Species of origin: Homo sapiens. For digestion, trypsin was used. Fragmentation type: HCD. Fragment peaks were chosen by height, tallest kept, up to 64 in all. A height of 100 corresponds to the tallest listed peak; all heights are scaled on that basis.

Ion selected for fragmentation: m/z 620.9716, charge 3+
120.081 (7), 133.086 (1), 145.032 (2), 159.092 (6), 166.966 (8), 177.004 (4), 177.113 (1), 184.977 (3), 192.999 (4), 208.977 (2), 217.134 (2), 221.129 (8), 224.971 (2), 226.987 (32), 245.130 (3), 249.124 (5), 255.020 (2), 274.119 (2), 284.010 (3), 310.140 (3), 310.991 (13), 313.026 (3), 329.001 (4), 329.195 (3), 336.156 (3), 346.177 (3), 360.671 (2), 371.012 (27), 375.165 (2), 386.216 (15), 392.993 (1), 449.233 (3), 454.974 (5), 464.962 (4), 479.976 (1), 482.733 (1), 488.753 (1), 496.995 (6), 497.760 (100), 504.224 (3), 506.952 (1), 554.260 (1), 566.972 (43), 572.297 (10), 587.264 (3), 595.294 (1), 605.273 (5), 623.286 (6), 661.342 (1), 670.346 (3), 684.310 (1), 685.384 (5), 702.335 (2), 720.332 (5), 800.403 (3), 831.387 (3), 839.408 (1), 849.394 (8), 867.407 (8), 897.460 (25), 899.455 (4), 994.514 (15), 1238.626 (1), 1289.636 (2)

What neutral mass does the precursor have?
Subtract 1.00728 from the m/z and multiply the result by 3: 1859.893 Da.

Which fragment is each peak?
y3 = 329.195, y4 = 386.216, y5 = 572.297, y6 = 685.384, y7 = 800.403, y8 = 897.460, y8²⁺ = 449.233, y9 = 994.514, y9²⁺ = 497.760, y11 = 1238.626, y12²⁺ = 670.346, b2 = 249.124, b3 = 336.156, b5 = 623.286, b6 = 720.332, b7 = 867.407, b11 = 1289.636, y9-H2O²⁺ = 488.753, y12-H2O²⁺ = 661.342, b4-H2O = 504.224, b5-H2O = 605.273, b6-H2O = 702.335, b7-H2O = 849.394, a2 = 221.129, a5 = 595.294, a7 = 839.408, int. PF-CO = 217.134, int. PF = 245.130, int. SW = 274.119, int. PPD = 310.140, int. TPF = 346.177, int. SWT = 375.165, int. PFPPD = 554.260, immonium F = 120.081, immonium W = 159.092

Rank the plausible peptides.
TFSWTPFPPDLWGPGR
Confidence: 90%
Could also be: none